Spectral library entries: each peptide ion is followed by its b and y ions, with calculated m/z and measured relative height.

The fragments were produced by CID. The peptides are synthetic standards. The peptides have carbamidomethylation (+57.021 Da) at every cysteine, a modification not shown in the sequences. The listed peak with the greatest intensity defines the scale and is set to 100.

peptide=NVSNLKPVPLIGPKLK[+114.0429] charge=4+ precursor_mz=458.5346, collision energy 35
187.624 [2] = y2²⁺, 214.119 [8] = b2,
261.156 [2] = y1, 294.864 [1] = y7³⁺,
300.197 [6] = y4²⁺, 327.215 [4] = y8³⁺,
328.708 [11] = y5²⁺, 385.250 [7] = y6²⁺,
392.589 [8] = y10³⁺, 415.194 [1] = b4,
426.751 [3] = b8²⁺, 441.792 [5] = y7²⁺,
475.277 [3] = b9²⁺, 490.319 [13] = y8²⁺,
502.335 [13] = y3, 510.996 [10] = y13³⁺,
524.328 [1] = b15³⁺, 528.278 [2] = b5,
531.819 [14] = b10²⁺, 540.007 [100] = y14³⁺,
573.029 [36] = y15³⁺, 588.379 [6] = y10²⁺,
599.388 [16] = y4, 656.409 [14] = y5,
769.493 [3] = y6

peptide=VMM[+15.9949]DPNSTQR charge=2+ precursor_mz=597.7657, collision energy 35
175.119 [2] = y1, 231.116 [13] = b2,
303.178 [8] = y2, 351.680 [4] = y6²⁺,
378.152 [18] = b3, 404.225 [11] = y3,
482.711 [92] = y8²⁺, 491.257 [14] = y4,
493.179 [50] = b4, 548.232 [55] = y9²⁺,
590.231 [4] = b5, 605.300 [2] = y5,
702.353 [100] = y6, 704.274 [8] = b6,
791.306 [5] = b7, 817.380 [65] = y7,
892.354 [5] = b8, 964.415 [52] = y8,
1020.412 [4] = b9

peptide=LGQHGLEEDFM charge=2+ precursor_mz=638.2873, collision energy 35
247.130 [1] = b5²⁺, 297.127 [18] = y2,
412.154 [4] = y3, 432.714 [3] = b8²⁺,
436.230 [25] = b4, 489.205 [4] = y8²⁺,
490.228 [45] = b9²⁺, 493.252 [6] = b5,
541.196 [42] = y4, 553.235 [4] = y9²⁺,
563.762 [100] = b10²⁺, 581.745 [10] = y10²⁺,
606.336 [19] = b6, 670.239 [5] = y5,
735.378 [28] = b7, 783.323 [3] = y6,
840.344 [3] = y7, 864.421 [30] = b8,
977.403 [2] = y8, 979.448 [58] = b9,
1126.516 [34] = b10

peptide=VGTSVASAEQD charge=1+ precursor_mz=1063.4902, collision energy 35
391.146 [1] = y3, 444.245 [2] = b5,
515.282 [13] = b6, 549.215 [18] = y5,
602.314 [19] = b7, 620.252 [51] = y6,
673.352 [27] = b8, 719.321 [15] = y7,
802.394 [45] = b9, 806.353 [15] = y8,
907.400 [17] = y9, 930.453 [100] = b10,
964.422 [7] = y10

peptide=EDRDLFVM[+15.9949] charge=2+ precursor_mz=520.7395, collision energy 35
166.053 [49] = y1, 265.122 [49] = y2,
401.178 [2] = b3, 412.190 [26] = y3,
438.217 [5] = b7²⁺, 456.218 [2] = y7²⁺,
629.289 [21] = b5, 640.301 [1] = y5,
776.357 [47] = b6, 796.402 [2] = y6,
875.426 [100] = b7

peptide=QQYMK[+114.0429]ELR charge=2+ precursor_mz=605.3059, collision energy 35
175.119 [18] = y1, 257.124 [7] = b2,
288.203 [78] = y2, 330.195 [5] = y4²⁺,
395.716 [14] = y5²⁺, 397.187 [6] = b5²⁺,
417.246 [100] = y3, 420.188 [3] = b3,
461.708 [4] = b6²⁺, 477.247 [60] = y6²⁺,
518.250 [35] = b7²⁺, 541.277 [21] = y7²⁺,
551.228 [19] = b4, 659.383 [78] = y4,
790.424 [28] = y5, 793.366 [10] = b5,
922.409 [11] = b6, 953.487 [42] = y6,
1035.493 [10] = b7, 1081.546 [3] = y7

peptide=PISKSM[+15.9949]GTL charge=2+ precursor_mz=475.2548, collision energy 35
211.144 [26] = b2, 233.150 [2] = y2,
298.176 [4] = b3, 359.184 [2] = b7²⁺,
409.707 [18] = b8²⁺, 426.271 [3] = b4,
524.238 [3] = y5, 652.333 [4] = y6,
660.339 [3] = b6, 717.360 [2] = b7,
739.365 [100] = y7, 818.408 [4] = b8,
852.450 [10] = y8

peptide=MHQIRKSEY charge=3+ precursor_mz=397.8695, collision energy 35
182.081 [5] = y1, 269.107 [11] = b2,
441.242 [2] = b7²⁺, 462.251 [18] = y7²⁺,
505.764 [11] = b8²⁺, 530.780 [100] = y8²⁺

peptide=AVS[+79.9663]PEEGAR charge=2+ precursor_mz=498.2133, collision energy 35
171.113 [16] = b2, 175.119 [6] = y1,
246.156 [2] = y2, 303.178 [24] = y3,
329.661 [9] = y6²⁺, 338.111 [65] = b3,
413.161 [38] = y7²⁺, 432.220 [20] = y4,
462.695 [12] = y8²⁺, 561.263 [7] = y5,
564.207 [6] = b5, 658.315 [100] = y6,
693.249 [6] = b6, 821.308 [2] = b8,
825.314 [82] = y7

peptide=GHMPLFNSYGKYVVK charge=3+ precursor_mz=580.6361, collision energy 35
195.088 [12] = b2, 246.181 [1] = y2,
326.128 [17] = b3, 428.750 [2] = y7²⁺,
442.708 [1] = b8²⁺, 472.266 [2] = y8²⁺,
508.313 [2] = y4, 529.287 [2] = y9²⁺,
536.265 [2] = b5, 602.822 [3] = y10²⁺,
659.364 [2] = y11²⁺, 683.333 [2] = b6,
693.429 [6] = y6, 707.890 [100] = y12²⁺,
747.864 [5] = b13²⁺, 773.410 [85] = y13²⁺,
797.376 [11] = b7, 856.493 [3] = y7,
884.408 [2] = b8, 943.525 [2] = y8,
1057.568 [1] = y9

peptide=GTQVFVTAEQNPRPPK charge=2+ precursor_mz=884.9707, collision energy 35
287.135 [2] = b3, 341.218 [23] = y3,
386.203 [5] = b4, 483.262 [2] = y8²⁺,
497.319 [10] = y4, 518.780 [1] = y9²⁺,
533.272 [8] = b5, 569.304 [11] = y10²⁺,
594.372 [65] = y5, 618.838 [4] = y11²⁺,
632.340 [13] = b6, 692.373 [20] = y12²⁺,
708.415 [38] = y6, 714.865 [4] = b13²⁺,
733.388 [10] = b7, 741.907 [21] = y13²⁺,
763.392 [4] = b14²⁺, 804.425 [12] = b8,
805.936 [12] = y14²⁺, 811.918 [7] = b15²⁺,
836.474 [49] = y7, 856.460 [8] = y15²⁺,
933.468 [8] = b9, 965.516 [44] = y8,
1036.553 [46] = y9, 1061.526 [6] = b10,
1137.601 [100] = y10, 1175.569 [15] = b11,
1236.670 [51] = y11, 1272.622 [3] = b12,
1383.738 [36] = y12, 1428.723 [63] = b13,
1482.806 [8] = y13, 1610.865 [1] = y14,
1622.828 [2] = b15